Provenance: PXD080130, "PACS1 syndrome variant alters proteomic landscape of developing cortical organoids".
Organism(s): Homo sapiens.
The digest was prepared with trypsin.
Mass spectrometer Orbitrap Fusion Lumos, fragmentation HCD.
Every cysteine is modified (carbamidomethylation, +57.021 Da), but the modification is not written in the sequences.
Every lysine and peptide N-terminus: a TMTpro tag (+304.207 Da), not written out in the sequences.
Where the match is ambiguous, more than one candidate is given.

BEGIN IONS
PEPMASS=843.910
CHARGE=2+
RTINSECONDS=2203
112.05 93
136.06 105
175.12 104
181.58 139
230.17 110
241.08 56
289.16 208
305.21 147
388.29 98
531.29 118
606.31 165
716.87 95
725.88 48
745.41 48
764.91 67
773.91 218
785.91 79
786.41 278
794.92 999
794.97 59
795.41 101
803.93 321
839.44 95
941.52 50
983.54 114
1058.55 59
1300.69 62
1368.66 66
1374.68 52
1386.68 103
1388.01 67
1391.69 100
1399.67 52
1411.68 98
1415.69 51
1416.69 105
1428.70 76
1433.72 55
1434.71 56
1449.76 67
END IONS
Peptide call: GEDVNRT(ph)LEGGR (confidence 90%)
Modifications: phosphorylation on T7; Explained intensity: 40%; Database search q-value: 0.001; Protein match: Myotrophin (MTPN, P58546); Residues: 25-36; Protein's organism: Homo sapiens; Neutral mass: 1685.805 Da
Interpreted peaks: 175.12 is y1, 289.16 is y3, 305.21 is whole tag, 531.29 is y5, 606.31 is b3, 794.92 is parent-H3PO4++, 983.54 is y9-H3PO4, 1058.55 is b7-H3PO4, 1300.69 is b9-H3PO4